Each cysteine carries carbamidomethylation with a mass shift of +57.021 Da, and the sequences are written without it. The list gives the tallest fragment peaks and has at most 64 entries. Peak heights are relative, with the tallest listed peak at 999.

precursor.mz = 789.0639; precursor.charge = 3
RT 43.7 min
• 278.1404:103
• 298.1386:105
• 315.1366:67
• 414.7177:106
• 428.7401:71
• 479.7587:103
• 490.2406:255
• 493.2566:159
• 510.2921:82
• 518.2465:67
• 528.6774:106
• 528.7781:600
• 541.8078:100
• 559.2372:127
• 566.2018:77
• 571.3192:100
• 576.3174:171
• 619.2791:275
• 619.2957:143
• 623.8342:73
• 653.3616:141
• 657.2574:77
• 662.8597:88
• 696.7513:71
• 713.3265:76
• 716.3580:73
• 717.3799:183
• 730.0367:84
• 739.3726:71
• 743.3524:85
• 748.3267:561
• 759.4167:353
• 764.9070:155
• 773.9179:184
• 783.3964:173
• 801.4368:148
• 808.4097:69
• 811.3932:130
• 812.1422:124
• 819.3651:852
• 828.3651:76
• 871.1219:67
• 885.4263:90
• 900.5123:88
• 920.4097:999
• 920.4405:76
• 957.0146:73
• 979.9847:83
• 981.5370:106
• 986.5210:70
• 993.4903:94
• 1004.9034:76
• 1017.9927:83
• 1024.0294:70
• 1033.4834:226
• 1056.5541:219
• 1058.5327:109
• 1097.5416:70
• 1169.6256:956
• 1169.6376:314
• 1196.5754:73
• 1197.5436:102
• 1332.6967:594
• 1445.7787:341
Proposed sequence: SAYRPLAPEALYLTAEEWER (confidence 0.99)
Theoretical neutral mass: 2364.1750 Da; Matched intensity: 62%; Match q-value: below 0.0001; Taxon: Caulobacter vibrioides; Observed mass: 2364.170 Da
Fragment annotation: int. APE (298.14) | b8++ (428.74) | y3 (490.24) | b9++ (493.26) | b10++ (528.78) | b11-H2O++ (576.32) | y4 (619.28) | y5 (748.33) | b7 (759.42) | b14-H2O++ (764.91) | b14++ (773.92) | prec-NH3+++ (783.40) | y6 (819.37) | y7 (920.41) | y8 (1033.48) | b10 (1056.55) | b11 (1169.63) | b12 (1332.70) | b13 (1445.78)

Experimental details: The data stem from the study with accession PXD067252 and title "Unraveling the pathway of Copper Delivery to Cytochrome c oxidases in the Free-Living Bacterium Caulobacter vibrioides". This sample is of Caulobacter vibrioides NA1000 origin. Sample conditions: strain: NA1000; material: whole cells. Digestion enzyme: trypsin. The experiment used timsTOF Pro as its mass spectrometer.